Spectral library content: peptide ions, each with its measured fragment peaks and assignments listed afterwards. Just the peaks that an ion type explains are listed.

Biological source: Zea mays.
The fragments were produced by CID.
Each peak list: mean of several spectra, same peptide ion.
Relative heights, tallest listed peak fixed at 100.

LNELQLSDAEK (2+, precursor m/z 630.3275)
216.094	5	internal NE-28
228.130	33	b2
244.088	16	internal NE
276.151	8	y2
316.148	9	internal LSD
329.175	9	a3
340.145	20	b3-17
347.187	17	y3
357.172	73	b3
371.186	6	internal ELQ
453.229	13	b4-17
462.213	15	y4
470.256	17	b4
485.229	8	internal NELQ
549.244	71	y5
573.778	5	y10^2
581.286	8	b5-17
598.312	10	b5
621.807	10	p-17^2
662.328	79	y6
711.402	4	b6
772.374	13	y7-18
773.358	35	y7-17
790.385	100	y7
886.444	6	y8-17
903.467	62	y8
1014.500	6	y9-18
1032.510	49	y9
1146.551	14	y10
Probability: 99%

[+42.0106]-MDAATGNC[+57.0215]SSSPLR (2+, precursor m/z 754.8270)
289.078	40	b2
332.122	20	a3
360.117	62	b3
385.248	22	y3
431.152	42	b4
472.279	15	y4
532.198	24	b5
539.742	16	y10^2
559.312	20	y5
571.215	10	b6-18
646.341	30	y6
806.372	41	y7
920.413	27	y8
977.434	88	y9
1061.460	12	y10-17
1078.482	100	y10
1132.493	14	y11-17
1149.516	24	y11
1220.557	9	y12
Probability: 99%